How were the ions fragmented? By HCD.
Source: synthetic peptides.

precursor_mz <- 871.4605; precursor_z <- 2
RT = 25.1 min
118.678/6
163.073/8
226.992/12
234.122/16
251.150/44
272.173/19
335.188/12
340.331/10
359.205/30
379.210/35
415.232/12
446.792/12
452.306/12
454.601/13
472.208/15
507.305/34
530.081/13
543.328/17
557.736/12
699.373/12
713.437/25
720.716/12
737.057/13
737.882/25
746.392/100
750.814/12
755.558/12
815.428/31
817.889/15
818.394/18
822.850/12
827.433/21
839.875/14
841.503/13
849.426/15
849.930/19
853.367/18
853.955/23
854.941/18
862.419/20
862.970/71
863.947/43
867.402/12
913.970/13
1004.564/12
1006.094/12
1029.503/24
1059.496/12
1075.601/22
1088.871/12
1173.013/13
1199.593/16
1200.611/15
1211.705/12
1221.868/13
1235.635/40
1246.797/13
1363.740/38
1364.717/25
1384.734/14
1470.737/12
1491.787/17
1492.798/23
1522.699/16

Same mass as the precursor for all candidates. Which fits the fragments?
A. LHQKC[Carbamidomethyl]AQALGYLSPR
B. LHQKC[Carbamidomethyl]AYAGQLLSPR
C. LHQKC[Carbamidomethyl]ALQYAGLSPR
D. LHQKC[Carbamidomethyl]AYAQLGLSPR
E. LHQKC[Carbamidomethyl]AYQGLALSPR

E - LHQKC[Carbamidomethyl]AYQGLALSPR. b and y ion matches: 12 for A, 15 for B, 12 for C, 13 for D and 17 for E.

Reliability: 99%
Peak labels: b2 (251.150); y2 (272.173); y3 (359.205); b3 (379.210); b4 (507.305); y5 (543.328); y7 (713.437); y13-NH3^2+ (737.882); y13^2+ (746.392); y8 (841.503); precursor-NH3^2+ (862.970); y9 (1004.564); b8 (1029.503); y10 (1075.601); b10 (1199.593); y11 (1235.635); y12 (1363.740); b13 (1470.737); y13 (1491.787); y13 isotope (1492.798)